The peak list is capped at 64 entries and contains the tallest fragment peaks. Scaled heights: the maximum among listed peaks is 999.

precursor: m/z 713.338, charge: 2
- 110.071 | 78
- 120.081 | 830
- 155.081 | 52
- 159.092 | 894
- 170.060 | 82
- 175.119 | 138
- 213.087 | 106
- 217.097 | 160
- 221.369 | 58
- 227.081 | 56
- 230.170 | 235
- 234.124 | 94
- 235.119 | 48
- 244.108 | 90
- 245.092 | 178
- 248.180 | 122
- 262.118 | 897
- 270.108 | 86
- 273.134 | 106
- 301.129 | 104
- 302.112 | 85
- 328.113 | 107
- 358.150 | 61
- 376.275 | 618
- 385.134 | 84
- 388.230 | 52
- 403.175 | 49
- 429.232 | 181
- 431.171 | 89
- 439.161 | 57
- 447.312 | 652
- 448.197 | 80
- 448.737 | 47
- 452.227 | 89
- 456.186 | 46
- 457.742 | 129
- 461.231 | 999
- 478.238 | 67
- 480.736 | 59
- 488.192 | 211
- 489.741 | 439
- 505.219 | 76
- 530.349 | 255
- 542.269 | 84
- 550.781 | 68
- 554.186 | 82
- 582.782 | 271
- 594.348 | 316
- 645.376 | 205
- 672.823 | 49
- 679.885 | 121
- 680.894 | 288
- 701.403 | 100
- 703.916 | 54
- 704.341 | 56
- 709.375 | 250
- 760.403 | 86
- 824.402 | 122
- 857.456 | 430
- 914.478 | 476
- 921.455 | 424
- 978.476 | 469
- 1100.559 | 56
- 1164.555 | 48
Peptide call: FNWGPDDM[Oxidation]AK[TMT6plex] (0.99)
PTMs: oxidation on M8 and a TMT 6/10/11-plex tag on K10
Calculated mass: 1424.6597 Da
Share of listed intensity explained: 85%
Cleavages seen: 8 of 9
Protein match: Glycine betaine ABC transporter substrate-binding protein (DQK91_03140, A0A6P1ZJF1)
Location: 243-252
Taxon: Oceanidesulfovibrio marinus
Residues whose order the peaks leave open: F1-N2
Identified fragments:
120.081 → imm. F
155.081 → internal GP
159.092 → imm. W
213.087 → internal PD
230.170 → tag ion
234.124 → a2+
244.108 → b2-H2O+
245.092 → b2-NH3+
262.118 → b2+
270.108 → internal GPD
273.134 → internal NW-CO
301.129 → internal NW
328.113 → internal PDD
358.150 → internal NWG
376.275 → y1+
385.134 → internal GPDD
429.232 → y6-CH4SO++
431.171 → b3-NH3+
447.312 → y2+
448.197 → b3+
452.227 → y6-H2O++
456.186 → internal WGPD
457.742 → y7-CH4SO++
461.231 → y6++
480.736 → y7-H2O++
488.192 → b4-NH3+
489.741 → y7++
505.219 → b4+
530.349 → y3-CH4SO+
550.781 → y8-CH4SO++
582.782 → y8++
594.348 → y3+
645.376 → y4-CH4SO+
709.375 → y4+
760.403 → y5-CH4SO+
824.402 → y5+
857.456 → y6-CH4SO+
914.478 → y7-CH4SO+
921.455 → y6+
978.476 → y7+
1100.559 → y8-CH4SO+
1164.555 → y8+

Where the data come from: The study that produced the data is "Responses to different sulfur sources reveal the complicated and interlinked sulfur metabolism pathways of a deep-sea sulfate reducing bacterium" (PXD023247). The sample comes from Oceanidesulfovibrio marinus. Sample conditions: run type: fraction series; strain: CS1; material: cells. The peptides come from proteins digested with trypsin. The fragmentation method was HCD, and the measurements were made on Q Exactive Plus.